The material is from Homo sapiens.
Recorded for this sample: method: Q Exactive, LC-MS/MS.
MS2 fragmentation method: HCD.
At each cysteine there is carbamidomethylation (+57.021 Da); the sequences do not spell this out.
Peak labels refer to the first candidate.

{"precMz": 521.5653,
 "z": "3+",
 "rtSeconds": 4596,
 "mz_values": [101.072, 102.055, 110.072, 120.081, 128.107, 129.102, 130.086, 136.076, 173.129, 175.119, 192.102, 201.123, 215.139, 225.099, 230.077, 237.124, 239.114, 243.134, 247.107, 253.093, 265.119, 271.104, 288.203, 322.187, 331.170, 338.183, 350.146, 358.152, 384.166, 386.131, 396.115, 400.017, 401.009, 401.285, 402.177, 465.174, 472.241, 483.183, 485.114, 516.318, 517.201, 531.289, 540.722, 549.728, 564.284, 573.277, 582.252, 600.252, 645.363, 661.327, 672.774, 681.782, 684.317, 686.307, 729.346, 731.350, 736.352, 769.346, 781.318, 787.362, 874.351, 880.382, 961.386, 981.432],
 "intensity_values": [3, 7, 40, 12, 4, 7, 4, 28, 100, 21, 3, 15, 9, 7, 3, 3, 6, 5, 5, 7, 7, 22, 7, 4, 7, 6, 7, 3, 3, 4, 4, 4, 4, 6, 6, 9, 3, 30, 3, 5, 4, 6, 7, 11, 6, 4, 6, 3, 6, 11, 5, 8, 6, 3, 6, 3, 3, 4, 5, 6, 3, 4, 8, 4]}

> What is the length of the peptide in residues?
Its length is 13 residues.

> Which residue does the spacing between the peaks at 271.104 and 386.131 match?
Measured gap 115.027 versus residue mass 115.027: a match to aspartate (D).

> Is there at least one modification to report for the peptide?
Modifications to report: none.

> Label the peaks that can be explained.
102.055,Imm-E
110.072,Imm-H
136.076,Imm-Y
173.129,a2
201.123,b2
225.099,HS internal
237.124,YT-CO internal
239.114,TH internal
247.107,YT-H2O internal
253.093,y2-H2O
265.119,YT internal
271.104,y2
350.146,PDH internal
384.166,YTH-H2O internal
386.131,y3
402.177,YTH internal
465.174,y4-H2O
483.183,y4
517.201,HSYE internal
540.722,y9-H2O^2
549.728,y9^2
582.252,y5
600.252,y10^2
672.774,y11-H2O^2
681.782,y11^2
874.351,y7
961.386,y8
981.432,b8

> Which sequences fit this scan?
SLYTHSYEVPDHD
Reliability: very strong, 99%

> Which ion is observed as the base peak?
The peak at m/z 173.129 is assigned to a2, which represents the first 2 residues (SL), charge 1+, minus CO.